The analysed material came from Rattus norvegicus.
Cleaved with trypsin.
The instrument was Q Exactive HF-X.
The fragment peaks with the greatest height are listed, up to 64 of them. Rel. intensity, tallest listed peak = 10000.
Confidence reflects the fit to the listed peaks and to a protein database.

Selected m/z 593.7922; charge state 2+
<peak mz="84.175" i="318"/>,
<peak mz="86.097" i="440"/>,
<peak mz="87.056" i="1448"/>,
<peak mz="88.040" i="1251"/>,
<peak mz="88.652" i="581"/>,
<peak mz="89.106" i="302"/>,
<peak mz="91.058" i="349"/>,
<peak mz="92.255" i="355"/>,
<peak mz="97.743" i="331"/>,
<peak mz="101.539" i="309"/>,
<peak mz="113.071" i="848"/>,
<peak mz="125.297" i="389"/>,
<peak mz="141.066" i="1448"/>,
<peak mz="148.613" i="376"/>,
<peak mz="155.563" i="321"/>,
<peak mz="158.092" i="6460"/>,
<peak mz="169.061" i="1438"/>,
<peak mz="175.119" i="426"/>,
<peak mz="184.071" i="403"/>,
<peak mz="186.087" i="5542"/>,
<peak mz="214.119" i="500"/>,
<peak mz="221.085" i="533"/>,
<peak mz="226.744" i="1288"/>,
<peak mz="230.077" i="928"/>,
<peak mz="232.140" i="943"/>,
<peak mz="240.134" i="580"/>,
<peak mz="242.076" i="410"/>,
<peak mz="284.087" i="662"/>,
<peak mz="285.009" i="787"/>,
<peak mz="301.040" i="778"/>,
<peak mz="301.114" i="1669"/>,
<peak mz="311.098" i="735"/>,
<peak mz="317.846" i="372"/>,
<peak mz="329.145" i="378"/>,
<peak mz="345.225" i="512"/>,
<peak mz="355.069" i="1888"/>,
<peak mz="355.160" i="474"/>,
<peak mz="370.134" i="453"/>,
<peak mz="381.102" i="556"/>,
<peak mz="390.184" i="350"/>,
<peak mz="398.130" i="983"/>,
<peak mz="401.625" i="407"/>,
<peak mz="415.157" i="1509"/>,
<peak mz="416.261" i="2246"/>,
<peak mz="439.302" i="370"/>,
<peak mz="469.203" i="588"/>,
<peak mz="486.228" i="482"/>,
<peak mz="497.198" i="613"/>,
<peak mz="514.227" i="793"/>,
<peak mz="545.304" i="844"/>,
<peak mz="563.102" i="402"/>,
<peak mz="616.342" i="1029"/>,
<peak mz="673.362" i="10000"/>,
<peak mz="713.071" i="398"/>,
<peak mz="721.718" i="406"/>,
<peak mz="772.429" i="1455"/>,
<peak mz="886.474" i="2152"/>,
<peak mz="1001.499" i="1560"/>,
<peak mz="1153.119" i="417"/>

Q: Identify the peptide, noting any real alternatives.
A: NADNVGAEALGR
Match confidence: secure, 99%
Other possibilities: -

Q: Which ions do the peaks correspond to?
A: 673.362 = y7; 158.092 = a2; 186.087 = b2; 416.261 = y4; 886.474 = y9; 301.114 = b3; 1001.499 = y10; 415.157 = b4; 772.429 = y8; 87.056 = a1; 169.061 = b2-NH3; 88.040 = immonium D; 616.342 = y6; 398.130 = b4-NH3; 232.140 = y2; 230.077 = int(DN); 545.304 = y5; 514.227 = b5; 284.087 = b3-NH3; 497.198 = b5-NH3; 345.225 = y3; 214.119 = int(NV); 486.228 = a5; 86.097 = immonium L/I; 175.119 = y1; 329.145 = int(DNV)

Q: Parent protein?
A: Hemoglobin subunit beta-2 (P11517), residues 20 to 31.

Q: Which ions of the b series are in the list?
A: b2, b3, b4 and b5.